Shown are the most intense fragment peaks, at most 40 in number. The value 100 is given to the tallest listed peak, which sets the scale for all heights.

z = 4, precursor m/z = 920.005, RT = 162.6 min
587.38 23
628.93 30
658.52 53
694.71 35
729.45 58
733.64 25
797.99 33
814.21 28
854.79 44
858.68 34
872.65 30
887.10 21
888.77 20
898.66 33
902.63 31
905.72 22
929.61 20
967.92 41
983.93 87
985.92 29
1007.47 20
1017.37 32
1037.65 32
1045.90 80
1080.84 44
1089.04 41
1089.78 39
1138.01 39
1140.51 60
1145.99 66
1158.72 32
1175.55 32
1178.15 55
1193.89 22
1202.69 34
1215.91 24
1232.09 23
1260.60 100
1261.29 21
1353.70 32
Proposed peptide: (carb)-YAGLDKVNPSSVILSGVLLLEHLGWNEAADLVIK
Estimated probability: 0.65
Other candidates: YAGLDK(carb)VNPSSVILSGVLLLEHLGWNEAADLVIK 0.20; none of these 0.15
Source protein: Isocitrate dehydrogenase [NADP] (icd, P39126) | Location: 351-384 | Neutral mass: 3675.991 Da
Matched peaks, taking the likeliest candidate: 587.38 = y5, 658.52 = y6, 729.45 = y7, 858.68 = y8, 1158.72 = y10, 1215.91 = y11, 733.64 = y13(2+), 854.79 = y15(2+), 967.92 = y17(2+), 1017.37 = y18(2+), 1045.90 = y19(2+), 1089.04 = y20(2+), 1145.99 = y21(2+), 1202.69 = y22(2+), 694.71 = b13(2+), 872.65 = b17(2+), 985.92 = b19(2+), 1232.09 = b23(2+), 1260.60 = b24(2+), 1353.70 = b25(2+), 983.93 = b27(3+), 1007.47 = b28(3+), 887.10 = y25-H2O(3+), 814.21 = b16-H2O(2+), 1175.55 = b22(2+) or b11

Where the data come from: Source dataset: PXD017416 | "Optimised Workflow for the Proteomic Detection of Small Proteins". The sample is from Bacillus subtilis subsp. subtilis str. 168. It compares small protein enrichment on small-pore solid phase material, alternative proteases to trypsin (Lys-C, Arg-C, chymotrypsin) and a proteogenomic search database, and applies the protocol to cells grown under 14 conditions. Proteins were subjected to digestion with trypsin. These are CID spectra. Fragment masses are of low resolution, good to about 0.5 m/z.